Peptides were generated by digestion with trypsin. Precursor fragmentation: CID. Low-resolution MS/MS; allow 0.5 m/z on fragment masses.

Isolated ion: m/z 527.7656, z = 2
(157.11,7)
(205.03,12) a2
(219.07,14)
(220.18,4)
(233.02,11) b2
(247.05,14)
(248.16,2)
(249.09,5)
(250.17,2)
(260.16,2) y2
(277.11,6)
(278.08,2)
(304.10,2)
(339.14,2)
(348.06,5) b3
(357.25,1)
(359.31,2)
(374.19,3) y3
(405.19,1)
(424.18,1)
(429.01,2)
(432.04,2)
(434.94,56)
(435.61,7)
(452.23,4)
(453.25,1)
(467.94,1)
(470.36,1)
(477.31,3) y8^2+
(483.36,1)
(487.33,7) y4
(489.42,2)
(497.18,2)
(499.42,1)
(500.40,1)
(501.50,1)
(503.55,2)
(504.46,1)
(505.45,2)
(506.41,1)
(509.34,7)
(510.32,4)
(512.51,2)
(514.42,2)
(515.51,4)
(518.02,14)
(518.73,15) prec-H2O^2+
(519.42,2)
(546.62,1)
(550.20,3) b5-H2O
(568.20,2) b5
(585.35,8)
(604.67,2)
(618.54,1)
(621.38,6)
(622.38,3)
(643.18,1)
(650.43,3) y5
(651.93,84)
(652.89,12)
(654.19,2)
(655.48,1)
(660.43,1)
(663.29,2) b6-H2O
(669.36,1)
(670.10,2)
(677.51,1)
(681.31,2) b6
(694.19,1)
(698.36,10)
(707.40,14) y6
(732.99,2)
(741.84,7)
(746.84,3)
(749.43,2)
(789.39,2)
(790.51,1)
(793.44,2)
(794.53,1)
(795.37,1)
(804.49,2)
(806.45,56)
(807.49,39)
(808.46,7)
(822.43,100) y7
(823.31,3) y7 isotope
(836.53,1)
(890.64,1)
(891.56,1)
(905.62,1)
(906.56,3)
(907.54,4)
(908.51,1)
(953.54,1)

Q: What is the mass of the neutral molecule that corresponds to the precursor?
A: 1053.517 Da, from (m/z − 1.00728) × 2.

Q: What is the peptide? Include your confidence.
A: TMDGYLNLK
Confidence in the match: very strong
Close rivals: none close